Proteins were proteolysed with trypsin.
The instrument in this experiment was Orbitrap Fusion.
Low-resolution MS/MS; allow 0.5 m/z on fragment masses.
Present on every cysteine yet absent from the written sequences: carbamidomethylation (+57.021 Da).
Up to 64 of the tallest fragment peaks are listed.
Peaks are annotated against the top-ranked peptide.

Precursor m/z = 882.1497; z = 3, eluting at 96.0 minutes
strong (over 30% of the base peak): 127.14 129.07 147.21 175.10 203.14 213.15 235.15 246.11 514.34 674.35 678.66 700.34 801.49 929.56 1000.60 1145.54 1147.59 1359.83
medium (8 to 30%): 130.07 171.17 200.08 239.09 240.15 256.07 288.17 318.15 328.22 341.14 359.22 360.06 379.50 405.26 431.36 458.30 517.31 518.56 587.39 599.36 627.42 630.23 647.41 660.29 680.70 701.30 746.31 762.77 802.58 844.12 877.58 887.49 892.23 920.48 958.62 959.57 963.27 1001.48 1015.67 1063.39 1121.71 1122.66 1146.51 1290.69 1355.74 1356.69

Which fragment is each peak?
147.21 is y1, 246.11 is y2, 517.31 is y5, 887.49 is y9, 1121.71 is y11, 630.23 is y12++, 1355.74 is y13, 678.66 is y13++, 877.58 is y17++, 328.22 is b3, 514.34 is b5, 1063.39 is b10, 762.77 is b14++, 844.12 is b15++, 599.36 is y6-NH3, 239.09 is b2-H2O, 240.15 is b2-NH3, 660.29 is b6-NH3, 129.07 is y1-H2O or b2++, 958.62 is y10 or b18++, 1356.69 is y13 iso1

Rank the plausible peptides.
1. KQASVYDVATLLPHYAGTLVAAEVK | high

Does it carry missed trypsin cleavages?
1 skipped, after K1.

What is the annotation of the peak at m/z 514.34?
The ion b5 accounts for m/z 514.34: the first 5 residues (KQASV), charge 1+.

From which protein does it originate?
Phosphoglycerate kinase (pgk, A0QWW3), residues 167 to 191.

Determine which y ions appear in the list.
y1, y2, y5, y9, y11, y12, y13 and y17.